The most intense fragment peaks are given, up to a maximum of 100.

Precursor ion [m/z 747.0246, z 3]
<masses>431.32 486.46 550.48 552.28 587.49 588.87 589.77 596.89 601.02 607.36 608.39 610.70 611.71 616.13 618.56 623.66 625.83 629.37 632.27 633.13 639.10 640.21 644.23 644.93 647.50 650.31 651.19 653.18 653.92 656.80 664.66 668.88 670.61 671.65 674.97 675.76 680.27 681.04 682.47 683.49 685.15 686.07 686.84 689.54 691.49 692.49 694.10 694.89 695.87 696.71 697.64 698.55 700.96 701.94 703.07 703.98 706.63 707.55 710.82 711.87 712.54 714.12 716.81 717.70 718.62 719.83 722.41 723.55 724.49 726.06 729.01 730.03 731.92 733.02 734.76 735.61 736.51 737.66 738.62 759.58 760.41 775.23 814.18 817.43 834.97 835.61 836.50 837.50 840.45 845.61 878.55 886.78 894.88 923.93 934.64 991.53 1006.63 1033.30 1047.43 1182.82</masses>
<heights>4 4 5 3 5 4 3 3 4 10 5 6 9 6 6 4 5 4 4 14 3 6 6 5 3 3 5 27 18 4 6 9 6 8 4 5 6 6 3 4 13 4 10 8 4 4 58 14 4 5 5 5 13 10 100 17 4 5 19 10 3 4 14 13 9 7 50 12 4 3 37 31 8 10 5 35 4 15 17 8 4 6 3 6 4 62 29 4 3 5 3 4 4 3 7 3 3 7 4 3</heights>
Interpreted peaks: 607.36 y5, 722.41 y6, 835.61 y7, 934.64 y8, 653.18 b11^2, 703.07 b12^2, 759.58 b13^2, 694.10 b12-H2O^2, 723.55 y6 M+1, 836.50 y7 M+1
Leading candidate: QVEKDLEM[+15.9949]SDNVLN[+0.9840]GDLFR
Assignment confidence: 45%

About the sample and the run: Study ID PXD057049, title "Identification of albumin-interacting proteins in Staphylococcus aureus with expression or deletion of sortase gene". The sample is from Staphylococcus aureus. Sample conditions: genotype: srtA deletion; treatment: albumin bait; extract: albumin pull-down. Protein cleavage by trypsin. How were the spectra acquired? On LTQ Orbitrap Elite, using CID. Fragments were measured at unit resolution, so match them within 0.5 m/z.